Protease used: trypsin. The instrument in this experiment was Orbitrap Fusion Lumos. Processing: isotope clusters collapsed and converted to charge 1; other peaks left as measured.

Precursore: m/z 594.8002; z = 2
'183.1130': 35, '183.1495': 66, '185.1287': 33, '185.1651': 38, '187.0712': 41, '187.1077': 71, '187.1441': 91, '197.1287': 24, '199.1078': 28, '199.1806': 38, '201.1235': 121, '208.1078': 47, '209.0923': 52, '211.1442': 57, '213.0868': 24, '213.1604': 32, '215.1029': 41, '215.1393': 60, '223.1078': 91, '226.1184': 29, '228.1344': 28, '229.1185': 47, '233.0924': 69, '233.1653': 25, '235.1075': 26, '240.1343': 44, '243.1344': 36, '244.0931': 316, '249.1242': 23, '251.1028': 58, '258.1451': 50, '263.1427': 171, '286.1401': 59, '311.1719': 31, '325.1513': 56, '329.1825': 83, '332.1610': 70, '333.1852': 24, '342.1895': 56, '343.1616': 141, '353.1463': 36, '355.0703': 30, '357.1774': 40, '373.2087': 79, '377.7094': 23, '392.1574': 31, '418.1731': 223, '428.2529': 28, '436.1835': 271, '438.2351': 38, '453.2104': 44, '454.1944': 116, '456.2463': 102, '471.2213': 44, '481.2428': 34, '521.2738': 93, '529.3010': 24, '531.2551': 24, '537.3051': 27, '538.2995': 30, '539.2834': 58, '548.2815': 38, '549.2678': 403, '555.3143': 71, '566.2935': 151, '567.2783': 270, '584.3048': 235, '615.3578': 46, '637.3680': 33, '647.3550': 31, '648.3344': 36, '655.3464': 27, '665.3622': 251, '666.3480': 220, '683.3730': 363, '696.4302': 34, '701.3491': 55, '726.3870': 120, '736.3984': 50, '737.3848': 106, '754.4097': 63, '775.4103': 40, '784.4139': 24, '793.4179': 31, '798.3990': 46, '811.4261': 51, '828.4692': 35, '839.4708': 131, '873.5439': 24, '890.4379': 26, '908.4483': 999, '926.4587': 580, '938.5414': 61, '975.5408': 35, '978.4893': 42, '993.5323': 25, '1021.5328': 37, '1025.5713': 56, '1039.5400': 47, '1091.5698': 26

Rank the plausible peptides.
  QPGSTIVAGDIM	very strong

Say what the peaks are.
263.1427  y_2
226.1184  b_2
471.2213  b_5
584.3048  b_6
683.3730  b_7
754.4097  b_8
811.4261  b_9
926.4587  b_10
1039.5400  b_11
208.1078  b_2-H2O
209.0923  b_2-NH3
353.1463  b_4-NH3
453.2104  b_5-H2O
454.1944  b_5-NH3
566.2935  b_6-H2O
567.2783  b_6-NH3
665.3622  b_7-H2O
666.3480  b_7-NH3
736.3984  b_8-H2O
737.3848  b_8-NH3
793.4179  b_9-H2O
908.4483  b_10-H2O
1021.5328  b_11-H2O
185.1651  int IV-CO
187.1441  int TI-CO
197.1287  int TI-H2O
201.1235  int DI-CO
213.1604  int IV
215.1393  int TI
228.1344  int VAG
229.1185  int DI
244.0931  int AGD
286.1401  int GDI
343.1616  int PGST
357.1774  int AGDI
456.2463  int PGSTI
555.3143  int PGSTIV